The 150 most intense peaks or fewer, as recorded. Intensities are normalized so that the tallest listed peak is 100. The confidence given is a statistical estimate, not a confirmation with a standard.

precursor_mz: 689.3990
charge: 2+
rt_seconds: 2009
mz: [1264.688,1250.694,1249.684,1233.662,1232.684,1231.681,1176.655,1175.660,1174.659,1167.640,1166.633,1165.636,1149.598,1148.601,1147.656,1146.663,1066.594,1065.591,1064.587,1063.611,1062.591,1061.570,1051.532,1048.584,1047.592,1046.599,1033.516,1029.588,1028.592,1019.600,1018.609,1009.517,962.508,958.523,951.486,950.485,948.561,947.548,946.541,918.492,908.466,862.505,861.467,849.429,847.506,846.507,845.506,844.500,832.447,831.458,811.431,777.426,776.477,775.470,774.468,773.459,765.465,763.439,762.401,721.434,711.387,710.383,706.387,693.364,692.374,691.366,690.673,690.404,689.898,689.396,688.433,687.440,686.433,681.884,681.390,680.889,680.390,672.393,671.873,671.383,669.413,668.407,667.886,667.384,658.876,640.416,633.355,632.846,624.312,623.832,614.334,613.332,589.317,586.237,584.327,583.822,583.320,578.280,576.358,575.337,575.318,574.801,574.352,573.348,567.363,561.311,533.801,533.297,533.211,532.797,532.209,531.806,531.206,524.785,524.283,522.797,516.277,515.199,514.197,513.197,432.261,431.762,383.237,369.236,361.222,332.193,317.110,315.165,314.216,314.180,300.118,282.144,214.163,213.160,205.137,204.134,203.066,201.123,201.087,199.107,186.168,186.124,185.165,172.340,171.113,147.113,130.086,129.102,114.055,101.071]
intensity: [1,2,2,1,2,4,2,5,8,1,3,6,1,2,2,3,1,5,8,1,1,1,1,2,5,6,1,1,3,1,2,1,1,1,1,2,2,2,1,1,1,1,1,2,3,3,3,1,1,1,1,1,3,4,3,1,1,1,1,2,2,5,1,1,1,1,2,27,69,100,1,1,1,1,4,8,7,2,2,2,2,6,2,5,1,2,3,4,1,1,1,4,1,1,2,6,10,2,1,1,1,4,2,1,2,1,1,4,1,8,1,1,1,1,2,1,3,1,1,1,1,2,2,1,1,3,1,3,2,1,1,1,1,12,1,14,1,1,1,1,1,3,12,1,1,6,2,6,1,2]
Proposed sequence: IVTPRTPPPSQGK, 99%
Elemental formula: C61H104N18O18 | Mass error: +4.2 ppm | Bond coverage: 9 of 12 | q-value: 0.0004 | Protein: Myelin basic protein (Mbp, P04370) | Order not fixed by the main ion series: I1-V2, P4-R5, P9-S10
Fragment assignments: immonium Q = 101.071, y1-H2O = 129.102, y1-NH3 = 130.086, y1 = 147.113, int TP-CO = 171.113, a2 = 185.165, y2-H2O = 186.124, a2 iso1 = 186.168, int TP = 199.107, int VT = 201.123, y2 = 204.134, y2 iso1 = 205.137, b2 = 213.160, b2 iso1 = 214.163, int PPS = 282.144, y3-H2O = 314.180, y3-NH3 = 315.165, y3 = 332.193, b7 2+ = 383.237, b8 2+ = 431.762, b8 2+ iso1 = 432.261, y5 = 516.277, y10-NH3 2+ = 524.283, y10-NH3 2+ iso1 = 524.785, y10 2+ = 532.797, y10 2+ iso1 = 533.297, y10 2+ iso2 = 533.801, b5 = 567.363, y11 2+ = 583.320, y11 2+ iso1 = 583.822, y11 2+ iso2 = 584.327, y6 = 613.332, y6 iso1 = 614.334, a6 = 640.416, b6 = 668.407, b6 iso1 = 669.413, parent-H2O 2+ = 680.390, parent-NH3 2+ = 680.889, parent-NH3 2+ iso1 = 681.390, parent 2+ = 689.396, parent 2+ iso1 = 689.898, parent 2+ iso2 = 690.404, y7-NH3 = 693.364, y7 = 710.383, y7 iso1 = 711.387, b7 = 765.465, y8 = 811.431, b8-H2O = 844.500, a10 = 1018.609, b10-H2O = 1028.592, b10-H2O iso1 = 1029.588, b10 = 1046.599, y10 = 1064.587, y10 iso1 = 1065.591, y10 iso2 = 1066.594, a11 = 1146.663, y11-NH3 = 1148.601, y11-NH3 iso1 = 1149.598, y11 = 1165.636, y11 iso1 = 1166.633, y11 iso2 = 1167.640, b11 = 1174.659, b11 iso1 = 1175.660, b11 iso2 = 1176.655, b12 = 1231.681, b12 iso1 = 1232.684

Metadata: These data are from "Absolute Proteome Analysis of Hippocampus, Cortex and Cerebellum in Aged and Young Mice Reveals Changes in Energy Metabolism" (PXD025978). The sample derives from Mus musculus. Sample conditions: strain: C57BL/10J; extract: SDS lysate, MED FASP LysC and trypsin digest. The enzyme used for digestion was trypsin. Data were collected with HCD fragmentation on Q Exactive HF.